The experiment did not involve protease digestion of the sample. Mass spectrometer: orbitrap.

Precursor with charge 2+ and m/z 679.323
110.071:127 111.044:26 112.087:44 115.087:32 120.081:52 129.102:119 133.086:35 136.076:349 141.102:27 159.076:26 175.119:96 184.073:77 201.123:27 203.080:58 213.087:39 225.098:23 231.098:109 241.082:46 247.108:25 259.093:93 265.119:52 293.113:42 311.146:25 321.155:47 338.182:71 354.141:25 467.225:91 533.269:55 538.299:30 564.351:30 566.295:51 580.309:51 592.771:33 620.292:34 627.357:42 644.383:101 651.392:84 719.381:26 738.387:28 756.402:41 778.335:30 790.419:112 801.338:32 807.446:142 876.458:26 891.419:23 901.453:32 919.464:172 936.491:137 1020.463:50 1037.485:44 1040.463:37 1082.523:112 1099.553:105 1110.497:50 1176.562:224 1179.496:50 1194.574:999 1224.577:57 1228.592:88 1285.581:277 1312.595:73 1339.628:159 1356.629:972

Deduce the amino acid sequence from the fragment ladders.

Precursor record: m/z 679.323 | charge 2+ | neutral mass 1356.631 Da.

The y-ion series, read from the C-terminus, with a start of 19.018 (water plus a proton):
y2 338.182: +319.164 = possibly R + Y (order not shown)
y3 467.225: +129.043 = E
y4 580.309: +113.084 = L/I
y6 807.446: +227.137 = possibly A + R, or L/I + N, or Q + V (order not shown)
y7 936.491: +129.045 = E
y8 1099.553: +163.062 = Y
y9 1228.592: +129.039 = E
MH+ - last y ion: 129.05 = E

Start at 1.007 (a proton) and follow the b series from the N-terminus:
b2 259.093: +258.086 = tentatively E + E
b 778.335: +519.242 = a stretch that the mass alone does not identify
b 891.419: +113.084 = L/I
b 1020.463: +129.044 = E
b 1176.562: +156.099 = R
Mass difference, last b ion to MH+ minus H2O: 163.07 = Y

That gives EEYE<gap 227.137>LERY; these steps do not settle the rest. Any L could be I.

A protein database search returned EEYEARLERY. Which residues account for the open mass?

227.137 = AR (calculated 227.138)
The peptide's calculated mass is 1356.631 Da.

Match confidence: 99%
Fragment ions:
  112.087 imm(R-NH3)
  136.076 imm(Y)
  231.098 a2
  241.082 b2-H2O
  259.093 b2
  321.155 y2-NH3
  338.182 y2
  467.225 y3
  580.309 y4
  719.381 y5-NH3
  778.335 b6
  790.419 y6-NH3
  807.446 y6
  891.419 b7
  919.464 y7-NH3
  936.491 y7
  1020.463 b8
  1082.523 y8-NH3
  1099.553 y8
  1176.562 b9
  1228.592 y9